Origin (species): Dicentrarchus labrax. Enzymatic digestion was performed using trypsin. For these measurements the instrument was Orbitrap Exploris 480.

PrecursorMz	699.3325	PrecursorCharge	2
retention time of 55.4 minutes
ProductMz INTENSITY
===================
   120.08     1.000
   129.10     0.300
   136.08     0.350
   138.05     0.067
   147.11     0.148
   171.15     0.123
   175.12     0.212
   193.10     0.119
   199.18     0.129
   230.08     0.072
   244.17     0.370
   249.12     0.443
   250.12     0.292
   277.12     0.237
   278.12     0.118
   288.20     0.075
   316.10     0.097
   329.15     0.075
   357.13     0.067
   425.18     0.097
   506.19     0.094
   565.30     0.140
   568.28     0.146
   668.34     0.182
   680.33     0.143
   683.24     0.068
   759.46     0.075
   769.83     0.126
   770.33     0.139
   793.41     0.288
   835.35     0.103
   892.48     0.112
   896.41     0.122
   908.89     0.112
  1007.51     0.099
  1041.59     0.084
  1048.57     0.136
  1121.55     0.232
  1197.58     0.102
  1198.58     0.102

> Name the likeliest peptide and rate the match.
FENDVLDTGYPK
Reliability: 0.99

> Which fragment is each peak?
120.08: immonium F
129.10: y(1)-H2O
136.08: immonium Y
147.11: y(1)
230.08: int(ND)
244.17: y(2)
249.12: a(2)
277.12: b(2)
329.15: int(NDV)
506.19: b(4)
565.30: y(5)
680.33: y(6)
793.41: y(7)
892.48: y(8)
1007.51: y(9)
1121.55: y(10)